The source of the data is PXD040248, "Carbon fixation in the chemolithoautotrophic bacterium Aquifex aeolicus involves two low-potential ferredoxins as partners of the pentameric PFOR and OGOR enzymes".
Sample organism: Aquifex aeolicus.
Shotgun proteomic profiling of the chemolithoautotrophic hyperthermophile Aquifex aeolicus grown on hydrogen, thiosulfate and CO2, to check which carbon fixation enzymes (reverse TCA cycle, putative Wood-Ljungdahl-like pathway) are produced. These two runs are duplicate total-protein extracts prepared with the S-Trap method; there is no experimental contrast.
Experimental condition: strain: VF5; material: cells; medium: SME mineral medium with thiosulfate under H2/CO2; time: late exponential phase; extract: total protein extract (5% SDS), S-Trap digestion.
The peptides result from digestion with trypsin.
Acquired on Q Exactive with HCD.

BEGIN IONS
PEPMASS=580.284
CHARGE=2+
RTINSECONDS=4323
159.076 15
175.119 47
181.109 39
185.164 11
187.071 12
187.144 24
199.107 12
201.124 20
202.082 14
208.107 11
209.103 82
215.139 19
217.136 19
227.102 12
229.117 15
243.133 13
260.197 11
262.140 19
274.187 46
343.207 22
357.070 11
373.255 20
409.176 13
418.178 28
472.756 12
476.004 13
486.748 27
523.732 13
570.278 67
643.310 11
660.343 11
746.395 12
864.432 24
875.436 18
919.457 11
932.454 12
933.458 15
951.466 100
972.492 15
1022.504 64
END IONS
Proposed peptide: HASWQFEVR
ID confidence: 99%
Mods: none
Molecular formula: C53H74N16O14
Calculated mass: 1158.5570 Da
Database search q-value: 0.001
Protein's organism: Aquifex aeolicus
Specificity: one end was not made by the enzyme
Order taken from the database: W4-E7
Peak assignments:
159.076 AS internal
175.119 y1
181.109 a2
201.124 EV-28 internal
209.103 b2
229.117 EV internal
274.187 y2
660.343 y5-18
864.432 y6
933.458 y7-18
951.466 y7
1022.504 y8